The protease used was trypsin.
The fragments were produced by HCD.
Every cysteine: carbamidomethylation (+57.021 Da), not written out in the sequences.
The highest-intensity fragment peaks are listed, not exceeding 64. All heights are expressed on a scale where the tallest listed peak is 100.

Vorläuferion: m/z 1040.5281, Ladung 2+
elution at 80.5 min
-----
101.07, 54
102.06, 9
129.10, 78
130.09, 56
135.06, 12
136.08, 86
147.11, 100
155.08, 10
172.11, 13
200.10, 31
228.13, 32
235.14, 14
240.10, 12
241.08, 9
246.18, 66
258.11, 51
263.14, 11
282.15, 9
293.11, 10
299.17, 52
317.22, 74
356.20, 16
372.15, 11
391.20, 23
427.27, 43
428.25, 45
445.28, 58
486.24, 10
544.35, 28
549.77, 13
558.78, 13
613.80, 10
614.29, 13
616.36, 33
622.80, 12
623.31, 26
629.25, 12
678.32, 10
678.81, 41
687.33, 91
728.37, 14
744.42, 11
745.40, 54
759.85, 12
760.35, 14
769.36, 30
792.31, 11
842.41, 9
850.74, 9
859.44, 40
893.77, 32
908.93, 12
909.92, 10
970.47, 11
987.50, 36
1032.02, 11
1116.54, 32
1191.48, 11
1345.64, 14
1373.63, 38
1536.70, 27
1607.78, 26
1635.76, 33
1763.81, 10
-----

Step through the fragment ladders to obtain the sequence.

Precursor m/z 1040.5281, charge 2+, neutral mass 2079.042 Da.

Series: y; read from: C-terminus; start: water plus a proton (19.018):
y1 147.11: +128.09 = K
y2 246.18: +99.07 = V
y3 317.22: +71.04 = A
y4 445.28: +128.06 = Q
y5 544.35: +99.07 = V
Gap between the last y ion and the whole peptide (MH+): 1535.70 = residues left unassigned

Start at 1.007 (a proton) and follow the b series from the N-terminus:
b2 200.10: +199.09 = a gap (could be A + Q, in either order)
b3 356.20: +156.10 = R
b5 616.36: +260.16 = a gap (could be F + L/I, in either order)
b6 745.40: +129.04 = E
b7 859.44: +114.04 = N
b8 987.50: +128.06 = Q
b9 1116.54: +129.04 = E
b11 1373.63: +257.09 = a gap (could be C(+57.02) + P, or E + Q, in either order)
b12 1536.70: +163.07 = Y

That gives [gap 199.09]R[gap 260.16]ENQE[gap 257.09]YVQAVK; these steps do not settle the rest.

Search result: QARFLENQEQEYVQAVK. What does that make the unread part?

QA accounts for the 199.09 gap (calc. 199.096).
FL accounts for the 260.16 gap (calc. 260.152).
QE accounts for the 257.09 gap (calc. 257.101).
Peptide mass: 2079.039 Da (calculated).

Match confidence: 99%
Peak annotations: 101.07 is a1; 102.06 is imm E; 129.10 is y1-18; 130.09 is y1-17; 136.08 is imm Y; 147.11 is y1; 172.11 is a2; 200.10 is b2; 228.13 is internal VQ; 235.14 is internal YV-28; 240.10 is internal QE-18; 246.18 is y2; 258.11 is internal QE; 263.14 is internal YV; 293.11 is internal EY; 299.17 is internal VQA; 317.22 is y3; 356.20 is b3; 372.15 is internal ENQ; 391.20 is internal YVQ; 427.27 is y4-18; 428.25 is y4-17; 445.28 is y4; 486.24 is b4-17; 544.35 is y5; 549.77 is b9-18(2+); 558.78 is b9(2+); 613.80 is b10-18(2+); 614.29 is b10-17(2+); 616.36 is b5; 622.80 is b10(2+); 678.32 is b11-18(2+); 678.81 is b11-17(2+); 687.33 is b11(2+); 728.37 is b6-17; 745.40 is b6; 759.85 is b12-18(2+); 760.35 is b12-17(2+); 842.41 is b7-17; 859.44 is b7; 908.93 is b15-18(2+); 970.47 is b8-17; 987.50 is b8; 1032.02 is prec-17(2+); 1116.54 is b9; 1345.64 is a11; 1373.63 is b11; 1536.70 is b12